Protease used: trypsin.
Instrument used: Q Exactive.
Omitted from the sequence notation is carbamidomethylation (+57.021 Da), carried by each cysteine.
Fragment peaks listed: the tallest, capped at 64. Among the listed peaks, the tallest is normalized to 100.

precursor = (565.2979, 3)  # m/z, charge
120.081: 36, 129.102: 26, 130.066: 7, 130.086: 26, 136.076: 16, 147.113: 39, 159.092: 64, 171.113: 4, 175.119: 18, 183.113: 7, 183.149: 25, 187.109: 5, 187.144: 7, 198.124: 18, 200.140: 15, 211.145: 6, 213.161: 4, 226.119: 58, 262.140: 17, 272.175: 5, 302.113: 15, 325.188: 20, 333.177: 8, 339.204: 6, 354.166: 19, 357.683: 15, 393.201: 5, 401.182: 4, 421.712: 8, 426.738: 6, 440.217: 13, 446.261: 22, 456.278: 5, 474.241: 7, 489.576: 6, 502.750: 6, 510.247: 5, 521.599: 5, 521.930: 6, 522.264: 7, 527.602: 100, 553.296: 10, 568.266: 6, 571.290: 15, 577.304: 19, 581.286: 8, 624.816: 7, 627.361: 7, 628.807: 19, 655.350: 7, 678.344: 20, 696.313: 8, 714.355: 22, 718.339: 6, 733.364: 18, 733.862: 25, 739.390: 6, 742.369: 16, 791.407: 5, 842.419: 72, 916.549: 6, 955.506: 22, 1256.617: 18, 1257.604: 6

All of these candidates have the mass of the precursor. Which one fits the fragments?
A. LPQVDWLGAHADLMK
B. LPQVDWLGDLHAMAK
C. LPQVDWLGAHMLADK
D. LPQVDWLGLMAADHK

Pick C, LPQVDWLGAHMLADK. How many b and y ions does each candidate match? 17 for A, 14 for B, 21 for C and 14 for D.

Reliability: very strong
Interpreted peaks:
m/z 527.60: y14+++
m/z 842.42: y8
m/z 159.09: immonium W
m/z 226.12: internal PQ
m/z 147.11: y1
m/z 129.10: y1-H2O
m/z 130.09: y1-NH3
m/z 183.15: a2
m/z 733.86: y13-NH3++
m/z 714.36: y6
m/z 955.51: y9
m/z 446.26: y4
m/z 678.34: y12++
m/z 325.19: internal PQV
m/z 628.81: y11++
m/z 577.30: y5
m/z 1256.62: y11
m/z 198.12: internal PQ-CO
m/z 733.36: y13-H2O++
m/z 262.14: y2
m/z 742.37: y13++
m/z 571.29: y10++
m/z 302.11: internal DW
m/z 357.68: y6++
m/z 440.22: internal PQVD
m/z 553.30: b5
m/z 333.18: y3
m/z 421.71: y8++
m/z 624.82: b11++
m/z 211.15: b2
m/z 339.20: b3
m/z 739.39: b6
m/z 393.20: y7++
m/z 401.18: internal VDW
m/z 171.11: internal LG